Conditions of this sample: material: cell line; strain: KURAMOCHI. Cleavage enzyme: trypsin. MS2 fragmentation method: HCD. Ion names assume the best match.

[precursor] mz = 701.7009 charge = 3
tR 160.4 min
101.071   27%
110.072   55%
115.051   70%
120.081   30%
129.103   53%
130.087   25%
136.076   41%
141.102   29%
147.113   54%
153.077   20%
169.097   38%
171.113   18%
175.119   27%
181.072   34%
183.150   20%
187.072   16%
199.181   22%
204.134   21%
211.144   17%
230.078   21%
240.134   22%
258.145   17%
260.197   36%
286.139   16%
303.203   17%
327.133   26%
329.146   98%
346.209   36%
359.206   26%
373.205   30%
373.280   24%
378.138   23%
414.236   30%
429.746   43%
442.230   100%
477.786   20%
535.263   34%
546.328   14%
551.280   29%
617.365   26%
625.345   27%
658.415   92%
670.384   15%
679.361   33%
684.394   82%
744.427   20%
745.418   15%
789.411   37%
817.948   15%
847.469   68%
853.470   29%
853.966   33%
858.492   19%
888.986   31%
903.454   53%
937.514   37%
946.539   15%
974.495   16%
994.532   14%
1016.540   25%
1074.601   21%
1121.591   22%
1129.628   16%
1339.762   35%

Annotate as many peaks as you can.
101.071,imm Q
110.072,imm H
115.051,b(1)
129.103,y(1)-H2O
130.087,y(1)-NH3
147.113,y(1)
230.078,b(2)
240.134,internal PAA
258.145,y(2)-NH3
327.133,b(3)
346.209,y(3)
535.263,internal PAAASH
546.328,y(5)
617.365,y(6)
625.345,y(19) 3+
670.384,y(13) 2+
789.411,y(8)
817.948,y(16) 2+
853.470,y(17) 2+
853.966,y(17) 2+ M+1
888.986,y(18) 2+
903.454,y(9)
937.514,y(19) 2+
1016.540,y(10)
1129.628,y(11)
1339.762,y(13)

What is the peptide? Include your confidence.
(+43.01)-ADPAAASHPLLLNGDATVAQK, secure